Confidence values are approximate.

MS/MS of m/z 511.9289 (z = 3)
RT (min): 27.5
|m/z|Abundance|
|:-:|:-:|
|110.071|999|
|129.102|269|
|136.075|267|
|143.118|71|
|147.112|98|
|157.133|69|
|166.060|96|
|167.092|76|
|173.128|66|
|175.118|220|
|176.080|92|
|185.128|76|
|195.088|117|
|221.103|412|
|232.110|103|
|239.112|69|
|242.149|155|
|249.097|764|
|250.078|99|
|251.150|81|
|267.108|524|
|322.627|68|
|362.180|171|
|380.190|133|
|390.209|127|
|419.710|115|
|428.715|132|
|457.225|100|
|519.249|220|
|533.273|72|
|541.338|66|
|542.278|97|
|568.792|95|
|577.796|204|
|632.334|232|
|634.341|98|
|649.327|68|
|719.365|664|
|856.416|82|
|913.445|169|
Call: EHLAGLGHSIEQSR [99%]
Theoretical neutral mass: 1532.7696 Da
Matched intensity: 77%
Order not shown by the fragments: E1-H2, G5-L6, Q12-S13
Marked peaks:
y1	175.118
y3	390.209
y4	519.249
y5	632.334
y6	719.365
y7	856.416
y7++	428.715
y8	913.445
y8++	457.225
y10++	542.278
y11++	577.796
y12++	634.341
b2	267.108
b3	380.190
y7-H2O++	419.710
y10-H2O++	533.273
y11-H2O++	568.792
b2-H2O	249.097
b3-H2O	362.180
a2	239.112
LA-CO internal	157.133
GH-CO internal	167.092
LA internal	185.128
GH internal	195.088
LAG internal	242.149
HL internal	251.150
imm. H	110.071

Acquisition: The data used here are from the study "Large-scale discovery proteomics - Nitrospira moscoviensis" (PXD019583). The biological material was derived from Nitrospira moscoviensis. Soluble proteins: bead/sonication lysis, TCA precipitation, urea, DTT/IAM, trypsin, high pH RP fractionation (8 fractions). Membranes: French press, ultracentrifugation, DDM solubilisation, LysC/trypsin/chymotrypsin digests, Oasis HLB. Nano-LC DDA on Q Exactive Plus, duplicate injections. The sample: run type: fraction series; strain: M-1; genome: NZ_CP011801.1; material: cells; medium: NOB mineral salts medium with nitrite; setting: membrane bioreactor, steady state; extract: soluble protein fraction, high pH reversed-phase fractionated; fraction: high pH fraction 3. Cleavage enzyme: trypsin.